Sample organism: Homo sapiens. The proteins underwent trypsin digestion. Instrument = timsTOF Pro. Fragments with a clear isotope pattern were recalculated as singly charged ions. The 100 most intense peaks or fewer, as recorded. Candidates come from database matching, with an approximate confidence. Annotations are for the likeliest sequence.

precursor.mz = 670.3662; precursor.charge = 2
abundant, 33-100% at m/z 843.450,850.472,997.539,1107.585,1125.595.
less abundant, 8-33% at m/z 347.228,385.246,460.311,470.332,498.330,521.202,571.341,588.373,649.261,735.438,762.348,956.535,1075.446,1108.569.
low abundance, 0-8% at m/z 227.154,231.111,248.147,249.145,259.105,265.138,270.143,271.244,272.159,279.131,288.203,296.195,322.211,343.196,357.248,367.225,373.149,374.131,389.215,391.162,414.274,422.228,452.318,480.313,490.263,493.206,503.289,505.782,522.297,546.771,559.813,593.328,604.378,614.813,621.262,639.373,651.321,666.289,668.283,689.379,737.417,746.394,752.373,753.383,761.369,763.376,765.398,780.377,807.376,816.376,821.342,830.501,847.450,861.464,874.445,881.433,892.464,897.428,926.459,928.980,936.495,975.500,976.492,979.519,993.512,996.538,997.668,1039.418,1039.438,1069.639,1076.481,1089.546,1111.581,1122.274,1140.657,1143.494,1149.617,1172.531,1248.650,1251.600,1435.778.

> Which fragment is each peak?
y3 +LSK = 347.228 | y4 +I = 460.311 | y5 +Q = 588.373 | y6 +F = 735.438 | y7 +D = 850.472 | y8 +F = 997.539 | y9 +Q = 1125.595 | b3 +TIQ = 343.196 | b4 +F = 490.263 | b6 +DF = 752.373 | b8 +QI = 993.512 | y5-NH3 = 571.341 | y8-H2O = 979.519 | y9-H2O = 1107.585 | y9-NH3 = 1108.569 | b8-H2O = 975.500 | b8-NH3 = 976.492 | b9-NH3 = 1089.546 | int QFD = 391.162

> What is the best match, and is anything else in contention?
TIQFDFQILSK (confidence 99%)

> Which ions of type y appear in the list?
y3, y4, y5, y6, y7, y8 and y9.

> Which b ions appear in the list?
b3, b4, b6 and b8.